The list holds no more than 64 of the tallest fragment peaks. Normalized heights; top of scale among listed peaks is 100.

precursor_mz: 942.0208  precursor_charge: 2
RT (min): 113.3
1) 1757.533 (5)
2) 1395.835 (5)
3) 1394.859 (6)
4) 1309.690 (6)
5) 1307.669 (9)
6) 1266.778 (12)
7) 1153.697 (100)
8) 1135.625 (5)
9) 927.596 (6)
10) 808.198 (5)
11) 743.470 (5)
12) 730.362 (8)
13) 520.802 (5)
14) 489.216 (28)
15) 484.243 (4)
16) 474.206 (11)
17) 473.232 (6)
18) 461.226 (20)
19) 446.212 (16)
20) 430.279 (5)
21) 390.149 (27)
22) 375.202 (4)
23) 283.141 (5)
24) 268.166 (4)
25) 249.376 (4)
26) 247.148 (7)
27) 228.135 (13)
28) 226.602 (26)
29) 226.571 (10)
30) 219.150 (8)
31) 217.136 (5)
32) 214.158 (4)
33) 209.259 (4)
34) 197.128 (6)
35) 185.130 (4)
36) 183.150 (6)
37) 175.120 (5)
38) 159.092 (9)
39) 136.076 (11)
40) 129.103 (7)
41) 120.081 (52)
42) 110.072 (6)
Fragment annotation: 175.120 (y1 +R), 430.279 (y4 +ALA), 743.470 (y7 +SLL), 927.596 (y9 +AL), 1153.697 (y11 +PE), 1266.778 (y12 +L), 1394.859 (y13 +Q), 390.149 (b3 +[Gln->pyro-Glu]-QMF), 489.216 (b4 +V), 730.362 (b6 +QL), 461.226 (a4), 185.130 (internal AL), 228.135 (internal VQ), 375.202 (internal FVQ), 120.081 (Imm-F)
ID: [Gln->pyro-Glu]-QMFVQLPEALSLLALAR, probability 90%
Mods: cyclisation to pyroglutamate on the N-terminus
Formula: C87H143N21O23S
Calculated mass: 1882.0386 Da
Share of listed intensity explained: 60%
Precursor neutral mass: 1882.027 Da

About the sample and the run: Sample organism: Arabidopsis thaliana. Sample details: strain: Col-0; genotype: wild type; treatment: 15N metabolic labelling. The digesting enzyme was trypsin. Fragmentation by HCD; spectra measured on Orbitrap Exploris 240.